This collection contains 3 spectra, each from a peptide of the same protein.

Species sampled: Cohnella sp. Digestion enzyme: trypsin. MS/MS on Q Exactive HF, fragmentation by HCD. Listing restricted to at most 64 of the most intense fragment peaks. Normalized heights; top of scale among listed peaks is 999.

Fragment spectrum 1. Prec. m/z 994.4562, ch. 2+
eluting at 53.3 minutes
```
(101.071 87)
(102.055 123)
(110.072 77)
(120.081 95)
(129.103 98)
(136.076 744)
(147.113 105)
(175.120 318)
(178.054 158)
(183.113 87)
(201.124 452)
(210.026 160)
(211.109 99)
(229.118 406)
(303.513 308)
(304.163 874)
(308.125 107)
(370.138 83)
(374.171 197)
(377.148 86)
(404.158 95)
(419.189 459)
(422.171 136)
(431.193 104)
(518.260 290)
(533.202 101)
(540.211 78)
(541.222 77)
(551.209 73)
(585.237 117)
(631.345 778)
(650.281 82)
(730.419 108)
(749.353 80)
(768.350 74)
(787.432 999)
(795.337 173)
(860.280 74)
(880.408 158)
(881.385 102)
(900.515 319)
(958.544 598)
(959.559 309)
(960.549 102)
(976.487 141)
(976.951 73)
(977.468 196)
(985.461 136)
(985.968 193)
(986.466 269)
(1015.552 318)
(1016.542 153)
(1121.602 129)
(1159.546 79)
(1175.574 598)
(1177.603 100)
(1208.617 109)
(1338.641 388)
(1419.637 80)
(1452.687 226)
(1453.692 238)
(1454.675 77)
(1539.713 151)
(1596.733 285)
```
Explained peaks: y1 (175.120); y2 (304.163); y3 (419.189); y4 (518.260); y5 (631.345); y6 (730.419); y7 (787.432); y8 (900.515); y9 (1015.552); y10 (1175.574); y11 (1338.641); y12 (1452.687); y13 (1539.713); y14 (1596.733); y15++ (880.408); b2 (229.118); b6 (650.281); b2-H2O (211.109); b3-H2O (374.171); b4-H2O (431.193); b7-H2O (795.337); a1 (102.055); a2 (201.124); precursor-H2O++ (985.461); int. YGS (308.125); int. YGSN (422.171); imm. Y (136.076); precursor-H2O++ iso1 (985.968); precursor-H2O++ iso2 (986.466); y12 iso1 (1453.692)
Ranked matches:
  EVYGSNYC[Carbamidomethyl]DIGVLVDER - very high

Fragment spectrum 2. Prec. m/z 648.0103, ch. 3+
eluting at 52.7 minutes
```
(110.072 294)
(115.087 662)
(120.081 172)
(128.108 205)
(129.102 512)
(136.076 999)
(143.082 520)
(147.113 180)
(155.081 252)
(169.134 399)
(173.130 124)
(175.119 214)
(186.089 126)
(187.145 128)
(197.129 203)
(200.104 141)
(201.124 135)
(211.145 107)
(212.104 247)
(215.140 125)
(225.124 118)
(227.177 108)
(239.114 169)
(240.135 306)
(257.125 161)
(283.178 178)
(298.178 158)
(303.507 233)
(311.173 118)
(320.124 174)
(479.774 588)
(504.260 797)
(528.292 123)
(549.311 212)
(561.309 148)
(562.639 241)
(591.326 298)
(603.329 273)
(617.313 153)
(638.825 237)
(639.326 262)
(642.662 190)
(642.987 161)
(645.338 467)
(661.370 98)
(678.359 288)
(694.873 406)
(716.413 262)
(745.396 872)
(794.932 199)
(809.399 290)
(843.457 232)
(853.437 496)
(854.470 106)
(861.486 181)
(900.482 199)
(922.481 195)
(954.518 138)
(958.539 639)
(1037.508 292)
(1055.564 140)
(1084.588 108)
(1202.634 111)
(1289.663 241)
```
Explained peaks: y1 (175.119); y4 (504.260); y5 (603.329); y6 (716.413); y8 (954.518); y9 (1055.564); y9++ (528.292); y10 (1202.634); y11 (1289.663); y11++ (645.338); y12++ (694.873); y13++ (745.396); y14++ (794.932); y15++ (843.457); y17++ (900.482); b2 (143.082); b3 (200.104); b4 (257.125); b4-H2O (239.114); a2 (115.087); int. AGG (186.089); int. GGP (212.104); int. PVT (298.178); int. GGPV (311.173); imm. H (110.072); imm. F (120.081)
Ranked matches:
  AAGGPVTVSFTTHLVPMTR - high

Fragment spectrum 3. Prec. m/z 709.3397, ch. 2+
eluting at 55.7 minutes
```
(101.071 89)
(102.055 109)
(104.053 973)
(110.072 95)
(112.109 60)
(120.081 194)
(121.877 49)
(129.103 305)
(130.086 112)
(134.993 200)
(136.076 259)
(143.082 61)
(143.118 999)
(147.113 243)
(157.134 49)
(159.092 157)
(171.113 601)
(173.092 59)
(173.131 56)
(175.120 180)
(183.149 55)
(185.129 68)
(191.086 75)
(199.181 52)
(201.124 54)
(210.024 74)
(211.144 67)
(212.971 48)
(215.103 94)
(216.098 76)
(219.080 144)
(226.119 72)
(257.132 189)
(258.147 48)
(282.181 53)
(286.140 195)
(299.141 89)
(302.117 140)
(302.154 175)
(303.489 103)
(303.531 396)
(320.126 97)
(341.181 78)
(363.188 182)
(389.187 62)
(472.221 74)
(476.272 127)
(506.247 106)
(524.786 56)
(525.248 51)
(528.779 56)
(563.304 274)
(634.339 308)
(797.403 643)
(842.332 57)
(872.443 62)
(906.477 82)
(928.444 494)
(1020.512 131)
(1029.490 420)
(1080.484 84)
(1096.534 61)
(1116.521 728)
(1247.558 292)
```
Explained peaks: y1 (147.113); y3 (363.188); y4 (476.272); y5 (563.304); y6 (634.339); y7 (797.403); y8 (928.444); y9 (1029.490); y10 (1116.521); y11 (1247.558); b2 (171.113); b3 (302.154); b4 (389.187); y1-H2O (129.103); y1-NH3 (130.086); y9-H2O++ (506.247); b5-H2O (472.221); a2 (143.118); int. MS-CO (191.086); int. SL (201.124); int. MS (219.080); int. MST-H2O (302.117); int. MST (320.126); imm. M (104.053); imm. Y (136.076)
Ranked matches:
  GIMSTMYASLTDK - very high

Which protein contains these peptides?
N-acetyl-gamma-glutamyl-phosphate reductase (argC, A0ABT6TU42, Cohnella hashimotonis).

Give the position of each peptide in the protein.
AAGGPVTVSFTTHLVPMTR (235-253), GIMSTMYASLTDK (254-266), EVYGSNYCDIGVLVDER (300-316).

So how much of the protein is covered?
49/360 residues (14%).